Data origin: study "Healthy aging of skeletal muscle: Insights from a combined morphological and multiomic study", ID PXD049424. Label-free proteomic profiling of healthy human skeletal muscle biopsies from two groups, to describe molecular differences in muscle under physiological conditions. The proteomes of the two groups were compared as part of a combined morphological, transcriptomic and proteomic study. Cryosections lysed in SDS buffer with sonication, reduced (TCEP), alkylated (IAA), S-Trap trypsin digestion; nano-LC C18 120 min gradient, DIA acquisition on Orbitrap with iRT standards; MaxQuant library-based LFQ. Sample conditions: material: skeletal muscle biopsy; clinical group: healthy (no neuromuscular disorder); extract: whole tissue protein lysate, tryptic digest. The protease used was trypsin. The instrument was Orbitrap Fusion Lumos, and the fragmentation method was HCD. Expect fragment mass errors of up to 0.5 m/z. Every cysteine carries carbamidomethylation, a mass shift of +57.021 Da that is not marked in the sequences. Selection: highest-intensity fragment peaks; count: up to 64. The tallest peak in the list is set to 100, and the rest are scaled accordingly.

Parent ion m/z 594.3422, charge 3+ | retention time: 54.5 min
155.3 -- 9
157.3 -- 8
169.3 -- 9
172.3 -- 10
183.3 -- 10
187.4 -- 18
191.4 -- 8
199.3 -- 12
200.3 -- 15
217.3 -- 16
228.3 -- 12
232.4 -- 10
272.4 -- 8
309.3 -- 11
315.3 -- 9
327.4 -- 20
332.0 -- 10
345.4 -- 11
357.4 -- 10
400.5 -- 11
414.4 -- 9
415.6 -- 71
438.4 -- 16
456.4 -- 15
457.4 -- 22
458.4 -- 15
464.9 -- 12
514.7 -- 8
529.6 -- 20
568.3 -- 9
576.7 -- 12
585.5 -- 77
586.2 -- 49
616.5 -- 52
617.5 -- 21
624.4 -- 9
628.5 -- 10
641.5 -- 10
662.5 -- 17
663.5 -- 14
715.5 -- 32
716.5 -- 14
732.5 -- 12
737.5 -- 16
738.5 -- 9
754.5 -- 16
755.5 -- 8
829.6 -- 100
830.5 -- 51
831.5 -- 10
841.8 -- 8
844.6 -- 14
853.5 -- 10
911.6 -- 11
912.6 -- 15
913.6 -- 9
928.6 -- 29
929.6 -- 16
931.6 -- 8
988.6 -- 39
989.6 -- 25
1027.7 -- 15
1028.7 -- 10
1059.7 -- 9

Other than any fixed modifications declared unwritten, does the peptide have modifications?
No, none.

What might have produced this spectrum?
VGEQLNLVVPFQGKPR, probability 99%

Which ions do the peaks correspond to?
y7 = 829.6, y5 = 585.5, y7++ = 415.6, y7 M+1 = 830.5, y8 = 928.6, y4 = 457.4, b7-NH3 = 737.5, b7 = 754.5, y8 M+1 = 929.6, y9 = 1027.7, y6 = 732.5, y8++ = 464.9, y8-NH3 = 911.6, y3 = 400.5, b6 = 641.5, y9 M+1 = 1028.7, b8 = 853.5, b4 = 414.4, b6-NH3 = 624.4, b7-NH3 M+1 = 738.5, y15++ = 841.8, y2 = 272.4, y9++ = 514.7

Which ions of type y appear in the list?
y2, y3, y4, y5, y6, y7, y8, y9 and y15.

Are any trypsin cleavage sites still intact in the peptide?
None were missed.